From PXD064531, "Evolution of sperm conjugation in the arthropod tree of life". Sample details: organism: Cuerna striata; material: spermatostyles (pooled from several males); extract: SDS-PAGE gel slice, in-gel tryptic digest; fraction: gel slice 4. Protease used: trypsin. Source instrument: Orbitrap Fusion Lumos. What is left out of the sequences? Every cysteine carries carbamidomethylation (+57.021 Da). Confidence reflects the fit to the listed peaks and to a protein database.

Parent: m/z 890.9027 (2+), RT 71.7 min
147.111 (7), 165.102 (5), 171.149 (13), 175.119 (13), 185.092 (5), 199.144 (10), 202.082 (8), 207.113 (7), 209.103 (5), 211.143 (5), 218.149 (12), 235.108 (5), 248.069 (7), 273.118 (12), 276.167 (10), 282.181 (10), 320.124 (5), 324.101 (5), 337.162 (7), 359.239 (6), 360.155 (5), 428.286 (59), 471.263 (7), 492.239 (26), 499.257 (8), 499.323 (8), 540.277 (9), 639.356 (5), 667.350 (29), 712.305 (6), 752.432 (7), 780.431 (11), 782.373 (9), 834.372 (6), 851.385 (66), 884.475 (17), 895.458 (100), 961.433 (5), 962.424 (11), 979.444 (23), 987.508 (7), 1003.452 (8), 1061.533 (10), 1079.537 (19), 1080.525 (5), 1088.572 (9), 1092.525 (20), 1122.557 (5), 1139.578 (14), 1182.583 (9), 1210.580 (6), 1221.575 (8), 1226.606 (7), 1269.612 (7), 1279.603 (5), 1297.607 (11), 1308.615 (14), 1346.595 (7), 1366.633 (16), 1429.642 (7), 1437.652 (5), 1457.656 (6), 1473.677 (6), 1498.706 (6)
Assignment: IDNRPALDPSMSCYAA (prob. 99%)
Modified residues: only the fixed ones; Elemental formula: C74H117N21O26S2; Theoretical neutral mass: 1779.7920 Da; Error: -0.7 ppm; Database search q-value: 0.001; Order not fixed by the main ion series: D2-R4, P5-A6, P9-S10, Y14-A16
What each peak is:
147.111 7 ?
165.102 5 ?
171.149 13 ?
175.119 13 ?
185.092 5 ?
199.144 10 ?
202.082 8 ?
207.113 7 ?
209.103 5 ?
211.143 5 ?
218.149 12 ?
235.108 5 ?
248.069 7 ?
273.118 12 ?
276.167 10 ?
282.181 10 int. PAL
320.124 5 ?
324.101 5 ?
337.162 7 ?
359.239 6 ?
360.155 5 ?
428.286 59 ?
471.263 7 a4
492.239 26 ?
499.257 8 b4
499.323 8 ?
540.277 9 b10(2+)
639.356 5 a6
667.350 29 b6
712.305 6 ?
752.432 7 a7
780.431 11 b7
782.373 9 ?
834.372 6 y15(2+)
851.385 66 ?
884.475 17 ?
895.458 100 b8
961.433 5 ?
962.424 11 ?
979.444 23 ?
987.508 7 ?
1003.452 8 ?
1061.533 10 b10-H2O
1079.537 19 b10
1080.525 5 ?
1088.572 9 ?
1092.525 20 ?
1122.557 5 ?
1139.578 14 ?
1182.583 9 a11
1210.580 6 b11
1221.575 8 ?
1226.606 7 ?
1269.612 7 a12
1279.603 5 b12-H2O
1297.607 11 b12
1308.615 14 ?
1346.595 7 ?
1366.633 16 ?
1429.642 7 a13
1437.652 5 ?
1457.656 6 b13
1473.677 6 ?
1498.706 6 ?